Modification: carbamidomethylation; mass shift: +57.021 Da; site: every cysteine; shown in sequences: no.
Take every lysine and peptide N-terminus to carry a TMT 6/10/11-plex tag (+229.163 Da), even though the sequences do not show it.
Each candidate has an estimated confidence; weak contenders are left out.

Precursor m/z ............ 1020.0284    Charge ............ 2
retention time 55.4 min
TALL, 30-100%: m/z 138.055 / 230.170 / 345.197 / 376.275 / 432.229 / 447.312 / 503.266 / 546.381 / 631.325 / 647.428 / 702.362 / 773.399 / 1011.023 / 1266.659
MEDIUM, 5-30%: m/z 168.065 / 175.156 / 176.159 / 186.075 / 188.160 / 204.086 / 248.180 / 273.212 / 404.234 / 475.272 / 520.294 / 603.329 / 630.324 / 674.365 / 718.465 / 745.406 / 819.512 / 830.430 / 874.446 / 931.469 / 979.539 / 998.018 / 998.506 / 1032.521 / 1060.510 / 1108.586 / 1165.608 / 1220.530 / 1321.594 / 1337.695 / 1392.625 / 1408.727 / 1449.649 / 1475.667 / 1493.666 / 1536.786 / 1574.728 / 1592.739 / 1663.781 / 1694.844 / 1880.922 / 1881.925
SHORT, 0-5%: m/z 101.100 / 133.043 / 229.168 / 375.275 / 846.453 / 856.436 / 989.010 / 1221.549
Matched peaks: {"imm C(cam)": 133.04, "tag ion": 230.17, "b1": 345.20, "y1": 376.28, "a2": 404.23, "b2": 432.23, "y2": 447.31, "a3": 475.27, "b3": 503.27, "y3": 546.38, "a4": 603.33, "b4": 631.33, "y4": 647.43, "a5": 674.37, "b5": 702.36, "y5": 718.47, "a6": 745.41, "b6": 773.40, "y6": 819.51, "a7": 846.45, "b7-H2O": 856.44, "b7": 874.45, "b8": 931.47, "y7": 979.54, "precursor-H2O++": 1011.02, "a9": 1032.52, "b9": 1060.51, "y8": 1108.59, "y9": 1165.61, "b10": 1220.53, "y10": 1266.66, "b11": 1321.59, "y11": 1337.70, "b12": 1392.63, "y12": 1408.73, "b13-H2O": 1475.67, "b13": 1493.67, "y13": 1536.79, "b14-H2O": 1574.73, "b14": 1592.74, "b15": 1663.78, "y15": 1694.84}
Best hit: DSAQAATGECTATVAK
Assignment confidence: 0.99
Calculated mass: 2038.0407 Da
Cleavages seen: 15 of 15
Protein's organism: Bos taurus
Observed mass: 2038.042 Da

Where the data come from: In terms of species, the sample is from Bos taurus. Conditions of this sample: material: serum. Enzyme: trypsin. Spectrometer: Q Exactive.